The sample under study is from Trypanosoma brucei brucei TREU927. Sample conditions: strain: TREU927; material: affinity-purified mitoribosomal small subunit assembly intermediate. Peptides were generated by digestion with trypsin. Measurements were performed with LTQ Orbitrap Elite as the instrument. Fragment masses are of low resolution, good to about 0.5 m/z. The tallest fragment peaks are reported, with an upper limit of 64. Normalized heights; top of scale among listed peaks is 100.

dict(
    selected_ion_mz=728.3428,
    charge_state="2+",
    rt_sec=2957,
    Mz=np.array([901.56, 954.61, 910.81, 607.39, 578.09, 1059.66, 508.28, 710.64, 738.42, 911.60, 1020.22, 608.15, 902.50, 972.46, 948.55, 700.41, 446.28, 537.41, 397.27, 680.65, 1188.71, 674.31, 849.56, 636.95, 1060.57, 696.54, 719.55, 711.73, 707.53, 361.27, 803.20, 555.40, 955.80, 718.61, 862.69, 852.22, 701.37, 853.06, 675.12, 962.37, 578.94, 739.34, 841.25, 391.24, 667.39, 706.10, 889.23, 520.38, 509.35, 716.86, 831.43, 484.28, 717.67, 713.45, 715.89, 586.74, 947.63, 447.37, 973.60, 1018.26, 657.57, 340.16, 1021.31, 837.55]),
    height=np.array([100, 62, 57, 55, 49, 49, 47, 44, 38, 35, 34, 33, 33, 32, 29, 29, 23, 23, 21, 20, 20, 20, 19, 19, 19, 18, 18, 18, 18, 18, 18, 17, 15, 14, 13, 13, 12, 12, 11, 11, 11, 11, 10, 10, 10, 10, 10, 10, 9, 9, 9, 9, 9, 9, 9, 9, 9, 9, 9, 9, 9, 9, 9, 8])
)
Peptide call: GPLESAYMVM(ox)WR
Estimated probability: 99%
Error: +1.7 ppm
Bonds covered: 8 of 11
Protein: AMP-dependent synthetase/ligase domain-containing protein (Tb06.4M18.120, Q584V5)
Observed mass: 1454.671 Da
Residues whose order the peaks leave open: G1-L3, W11-R12
Interpreted peaks:
ion	m/z
y2	361.27
b4	397.27
b5	484.28
y3	508.28
y3 M+1	509.35
b6-H2O	537.41
b6	555.40
y4	607.39
b7	718.61
prec-H2O^2+	719.55
y5	738.42
y5 M+1	739.34
b8-H2O	831.43
b8	849.56
y6	901.56
y6 M+1	902.50
b9	948.55
y7	972.46
y7 M+1	973.60
y8	1059.66
y8 M+1	1060.57
y9	1188.71